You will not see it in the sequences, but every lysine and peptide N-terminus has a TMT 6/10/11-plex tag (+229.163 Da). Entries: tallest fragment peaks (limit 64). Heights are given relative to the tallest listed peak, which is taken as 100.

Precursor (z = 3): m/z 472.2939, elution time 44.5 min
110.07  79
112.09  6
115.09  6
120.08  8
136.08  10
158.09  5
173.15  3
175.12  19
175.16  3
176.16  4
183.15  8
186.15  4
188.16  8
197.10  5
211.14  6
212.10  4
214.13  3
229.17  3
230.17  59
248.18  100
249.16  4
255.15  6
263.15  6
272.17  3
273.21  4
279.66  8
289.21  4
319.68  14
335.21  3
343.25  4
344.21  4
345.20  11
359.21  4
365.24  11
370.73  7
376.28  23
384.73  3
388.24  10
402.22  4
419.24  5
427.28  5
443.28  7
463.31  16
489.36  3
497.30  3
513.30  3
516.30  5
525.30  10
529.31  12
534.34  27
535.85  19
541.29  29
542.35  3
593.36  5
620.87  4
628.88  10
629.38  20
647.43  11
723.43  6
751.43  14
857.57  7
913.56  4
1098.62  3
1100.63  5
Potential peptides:
#1 DGRPLIASK (secure)
Mods: only the fixed ones | Matched intensity: 35% | Cleavages seen: 7 of 8 | Protein: Titin (TTN, A0A5F5PKC5) | Protein positions: 3912-3920 | Taxon: Equus caballus | Precursor neutral mass: 1413.860 Da | Order not shown by the fragments: P4-L5
Ions assigned:
  112.09 imm. R-NH3
  230.17 cleaved tag
  279.66 b3²⁺
  319.68 b4-NH3²⁺
  345.20 b1
  376.28 y1
  384.73 b5²⁺
  402.22 b2
  463.31 y2
  534.34 y3
  535.85 y8²⁺
  541.29 b3-NH3
  647.43 y4
  751.43 b5-NH3
  857.57 y6

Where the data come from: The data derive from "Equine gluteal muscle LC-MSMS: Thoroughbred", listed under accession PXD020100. The specimen is from Equus caballus. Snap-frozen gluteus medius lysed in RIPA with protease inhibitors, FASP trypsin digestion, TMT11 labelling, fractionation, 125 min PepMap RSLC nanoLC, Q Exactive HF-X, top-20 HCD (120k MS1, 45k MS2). The sample: strain: Thoroughbred; material: gluteus medius muscle; mixed groups: 5 RER-susceptible and 5 control horses in one TMT11 multiplex. Digestion was done with trypsin.